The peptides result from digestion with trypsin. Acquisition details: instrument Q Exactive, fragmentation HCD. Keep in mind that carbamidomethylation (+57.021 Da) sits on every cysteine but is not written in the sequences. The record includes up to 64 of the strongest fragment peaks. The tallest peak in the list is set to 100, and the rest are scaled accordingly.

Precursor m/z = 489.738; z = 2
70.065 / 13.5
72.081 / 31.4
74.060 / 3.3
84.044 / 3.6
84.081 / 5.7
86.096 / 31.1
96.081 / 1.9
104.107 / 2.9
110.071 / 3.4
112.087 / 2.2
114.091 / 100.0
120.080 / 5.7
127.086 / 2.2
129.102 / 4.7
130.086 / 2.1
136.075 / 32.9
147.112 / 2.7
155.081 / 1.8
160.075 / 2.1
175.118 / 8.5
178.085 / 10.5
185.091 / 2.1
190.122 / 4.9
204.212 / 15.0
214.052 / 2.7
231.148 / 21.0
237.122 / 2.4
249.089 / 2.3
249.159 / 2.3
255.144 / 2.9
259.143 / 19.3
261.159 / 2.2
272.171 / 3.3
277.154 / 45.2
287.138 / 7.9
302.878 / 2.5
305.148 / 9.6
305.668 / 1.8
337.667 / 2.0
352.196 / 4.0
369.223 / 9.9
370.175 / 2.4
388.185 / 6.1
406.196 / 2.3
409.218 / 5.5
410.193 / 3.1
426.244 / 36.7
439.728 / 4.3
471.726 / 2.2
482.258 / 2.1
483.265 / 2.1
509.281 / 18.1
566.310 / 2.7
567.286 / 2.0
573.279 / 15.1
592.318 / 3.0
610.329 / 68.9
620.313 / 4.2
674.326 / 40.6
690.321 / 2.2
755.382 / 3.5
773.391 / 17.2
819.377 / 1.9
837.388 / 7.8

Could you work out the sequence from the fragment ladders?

At charge 2+, a precursor m/z of 489.738 gives a neutral mass of 977.461 Da.

y series, read from the C-terminus, starting from water plus a proton (19.018):
y1 175.118: +156.100 = R
y2 272.171: +97.053 = P
y3 369.223: +97.052 = P
y4 426.244: +57.021 = G
y5 573.279: +147.035 = M(+15.99)
y6 674.326: +101.047 = T
y7 837.388: +163.062 = Y
What remains between the final y ion and the whole peptide (MH+)? 141.08 = V with the terminal +42.01

Series: b; read from: N-terminus; start: a proton (1.007):
b(n) 305.148: +304.141 = residues not identified by this step
b(n) 406.196: +101.048 = T

The peptide in the match is (ac)-VYTM(ox)GPPR, at 977.464 Da by calculation.

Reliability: probable, 85%
Fragment ions: imm. P (70.07), imm. V (72.08), imm. T (74.06), imm. R-NH3 (112.09), a_1 (114.09), int(GP-CO) (127.09), imm. Y (136.08), int(GP) (155.08), y_1 (175.12), int(TM(ox)) (249.09), y_2-NH3 (255.14), y_2 (272.17), a_2 (277.15), b_2-H2O (287.14), b_2 (305.15), y_6-CH4SO++ (305.67), y_6++ (337.67), y_3-NH3 (352.20), y_3 (369.22), b_3-H2O (388.19), b_3 (406.20), y_4-NH3 (409.22), y_7-H2O++ (410.19), y_4 (426.24), y_5-CH4SO (509.28), y_5 (573.28), y_6-CH4SO (610.33), y_6 (674.33), y_7-CH4SO (773.39), y_7-H2O (819.38), y_7 (837.39)